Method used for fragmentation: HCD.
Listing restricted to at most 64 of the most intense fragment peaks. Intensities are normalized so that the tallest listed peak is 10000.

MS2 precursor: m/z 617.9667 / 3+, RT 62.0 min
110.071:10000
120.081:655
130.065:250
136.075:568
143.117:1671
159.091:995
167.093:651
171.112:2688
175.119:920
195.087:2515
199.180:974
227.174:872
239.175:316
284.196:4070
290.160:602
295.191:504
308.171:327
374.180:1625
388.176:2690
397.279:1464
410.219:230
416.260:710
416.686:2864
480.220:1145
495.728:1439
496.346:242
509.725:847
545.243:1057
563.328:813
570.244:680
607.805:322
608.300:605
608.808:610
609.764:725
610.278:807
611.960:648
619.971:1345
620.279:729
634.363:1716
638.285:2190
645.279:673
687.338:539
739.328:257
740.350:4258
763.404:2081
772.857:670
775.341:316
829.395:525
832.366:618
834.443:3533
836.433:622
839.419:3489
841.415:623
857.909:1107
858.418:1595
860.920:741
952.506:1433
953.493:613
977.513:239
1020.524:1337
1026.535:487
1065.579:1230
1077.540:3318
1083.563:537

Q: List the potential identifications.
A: HGLGDTGHGWAEAFAGIR (almost certain)

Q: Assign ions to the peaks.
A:
m/z 110.07: immonium H
m/z 120.08: immonium F
m/z 143.12: int. GL-CO
m/z 159.09: immonium W
m/z 167.09: a2
m/z 171.11: int. GL
m/z 175.12: y1
m/z 195.09: b2
m/z 290.16: b3-H2O
m/z 308.17: b3
m/z 388.18: b8 2+
m/z 416.26: y4
m/z 416.69: b9 2+
m/z 480.22: b5
m/z 509.73: b10 2+
m/z 545.24: b11 2+
m/z 563.33: y5
m/z 607.81: y11 2+
m/z 609.76: b12 2+
m/z 611.96: p-H2O 3+
m/z 620.28: b7-H2O
m/z 634.36: y6
m/z 638.29: b7
m/z 645.28: b13 2+
m/z 763.40: y7
m/z 772.86: y15 2+
m/z 775.34: b8
m/z 829.40: y16 2+
m/z 832.37: b9
m/z 834.44: y8
m/z 857.91: y17 2+
m/z 858.42: y17 2+ isotope
m/z 1020.52: y9
m/z 1077.54: y10

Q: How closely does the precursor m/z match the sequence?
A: By calculation the m/z is 617.9677, which means an error of -1.6 ppm.

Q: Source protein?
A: Acyl-protein thioesterase 1 (LYPLA1, O75608), residues 28 to 45.